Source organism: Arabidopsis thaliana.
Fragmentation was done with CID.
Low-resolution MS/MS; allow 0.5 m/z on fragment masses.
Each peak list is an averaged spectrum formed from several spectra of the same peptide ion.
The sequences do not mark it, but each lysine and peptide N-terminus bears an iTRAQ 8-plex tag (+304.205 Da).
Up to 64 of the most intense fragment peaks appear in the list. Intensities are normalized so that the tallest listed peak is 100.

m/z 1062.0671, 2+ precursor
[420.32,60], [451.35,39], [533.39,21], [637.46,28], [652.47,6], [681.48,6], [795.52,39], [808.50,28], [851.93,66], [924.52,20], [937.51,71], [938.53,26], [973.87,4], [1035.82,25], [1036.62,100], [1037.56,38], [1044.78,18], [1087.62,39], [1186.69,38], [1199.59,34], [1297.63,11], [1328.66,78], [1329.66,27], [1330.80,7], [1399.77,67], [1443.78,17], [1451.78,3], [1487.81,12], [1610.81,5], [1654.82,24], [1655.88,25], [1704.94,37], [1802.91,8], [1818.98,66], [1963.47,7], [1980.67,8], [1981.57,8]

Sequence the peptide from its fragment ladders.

Precursor: m/z 1062.0671; charge: 2+; neutral mass: 2122.120 Da.

y series | from C-terminus | start H2O + H+ (19.018):
y1 451.35: +432.33 = K(+304.21)
y2 637.46: +186.11 = W
y4 795.52: +158.06 = possibly A + S, or G + T
y5 924.52: +129.00 = E
y6 1087.62: +163.10 = Y
y7 1186.69: +99.07 = V
y9 1443.78: +257.09 = possibly A + W, or E + Q, or R + T
Delta mass, final y ion to intact peptide (MH+): 679.35 = a stretch that the mass alone does not identify

The b ladder begins at 1.007 (a proton) and is read from the N-terminus:
b1 420.32: +419.31 = D with the terminal +304.21
b2 533.39: +113.07 = L/I
b4 808.50: +275.11 = possibly F + Q, or M(+15.99) + Q
b5 937.51: +129.01 = E
b6 1036.62: +99.11 = V
b7 1199.59: +162.97 = Y
b8 1328.66: +129.07 = E
b9 1399.77: +71.11 = A
Step from the last b ion to MH+ less water: 705.35 = a stretch that the mass alone does not identify

b 533.39 plus y 1443.78 differs from the neutral mass plus two protons by 146.96 = F
b 808.50 plus y 1443.78 differs from the neutral mass plus two protons by 128.15 = Q
b 1399.77 plus y 637.46 differs from the neutral mass plus two protons by 86.90 = S

We match the spectrum to DIFQEVYEASWK, calculated mass 2122.120 Da. The ladders do not distinguish L from I.

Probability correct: 99%
Assignments:
420.32: b1+
451.35: y1+
533.39: b2+
637.46: y2+
652.47: a3+
795.52: y4+
808.50: b4+
924.52: y5+
937.51: b5+
938.53: b5+ isotope
1036.62: b6+
1037.56: b6+ isotope
1087.62: y6+
1186.69: y7+
1199.59: b7+
1297.63: y8-H2O+
1328.66: b8+
1329.66: b8+ isotope
1399.77: b9+
1443.78: y9+
1654.82: b11-H2O+